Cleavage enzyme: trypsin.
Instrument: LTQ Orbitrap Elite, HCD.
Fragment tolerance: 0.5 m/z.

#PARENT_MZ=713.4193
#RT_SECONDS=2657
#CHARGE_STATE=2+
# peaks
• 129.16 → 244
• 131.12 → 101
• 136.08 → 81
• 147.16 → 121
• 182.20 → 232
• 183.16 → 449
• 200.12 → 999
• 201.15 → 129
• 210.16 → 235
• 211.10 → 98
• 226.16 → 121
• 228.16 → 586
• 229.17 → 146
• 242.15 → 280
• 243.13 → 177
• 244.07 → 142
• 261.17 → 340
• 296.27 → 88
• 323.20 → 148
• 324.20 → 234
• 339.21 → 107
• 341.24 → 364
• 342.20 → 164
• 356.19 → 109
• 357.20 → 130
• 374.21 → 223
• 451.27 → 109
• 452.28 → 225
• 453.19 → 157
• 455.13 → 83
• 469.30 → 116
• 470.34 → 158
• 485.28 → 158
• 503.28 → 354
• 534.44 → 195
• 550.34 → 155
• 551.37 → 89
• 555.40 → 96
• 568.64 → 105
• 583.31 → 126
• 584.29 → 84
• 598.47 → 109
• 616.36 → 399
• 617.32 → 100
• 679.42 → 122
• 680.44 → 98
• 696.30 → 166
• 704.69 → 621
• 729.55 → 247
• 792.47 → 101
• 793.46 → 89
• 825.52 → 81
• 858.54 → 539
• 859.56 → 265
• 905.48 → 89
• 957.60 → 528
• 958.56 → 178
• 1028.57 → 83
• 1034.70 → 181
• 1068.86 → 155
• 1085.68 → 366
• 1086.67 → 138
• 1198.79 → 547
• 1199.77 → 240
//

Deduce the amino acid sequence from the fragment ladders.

The neutral mass of the precursor (m/z 713.4193, 2+) is 1424.824 Da.

With water plus a proton (19.018) as the starting point, the y ladder from the C-terminus reads:
y1 147.16: +128.14 = K/Q
y2 261.17: +114.01 = N
y3 374.21: +113.04 = L/I
y4 503.28: +129.07 = E
y5 616.36: +113.08 = L/I
y6 729.55: +113.19 = L/I
y7 858.54: +128.99 = E
y8 957.60: +99.06 = V
y9 1085.68: +128.08 = K/Q
y10 1198.79: +113.11 = L/I
Delta mass, final y ion to intact peptide (MH+): 227.04 = a gap that may be A + R, or K/Q + V, or L/I + N (this step gives no order)

b-ion series, N-terminus onward, starting at 1.007 (a proton):
b2 228.16: +227.15 = a gap that may be A + R, or K/Q + V, or L/I + N (this step gives no order)
b3 341.24: +113.08 = L/I
b4 469.30: +128.06 = K/Q

These steps get as far as [gap 227.15]L(K/Q)VELLELN(K/Q), leaving the gaps open. Any L could be I.

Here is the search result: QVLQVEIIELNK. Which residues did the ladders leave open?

The gap of 227.15 is QV, calculated 227.127.
The peptide's calculated mass is 1424.824 Da.

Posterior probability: 99%
Explained peaks: {"y1-H2O": 129.16, "y1": 147.16, "a2": 200.12, "b2-H2O": 210.16, "b2": 228.16, "y2": 261.17, "b3-H2O": 323.20, "b3-NH3": 324.20, "b3": 341.24, "y3-H2O or y6-H2O^2+": 356.19, "y3-NH3": 357.20, "y3": 374.21, "b4-H2O": 451.27, "b4-NH3": 452.28, "b4": 469.30, "y4-H2O": 485.28, "y4": 503.28, "b5-H2O": 550.34, "y5": 616.36, "y5 isotope": 617.32, "b6-H2O": 679.42, "precursor-H2O^2+": 704.69, "y6": 729.55, "b7-H2O": 792.47, "y7": 858.54, "y7 isotope": 859.56, "b8-H2O": 905.48, "y8": 957.60, "y8 isotope": 958.56, "b9-H2O": 1034.70, "y9": 1085.68, "y9 isotope": 1086.67, "y10": 1198.79, "y10 isotope": 1199.77}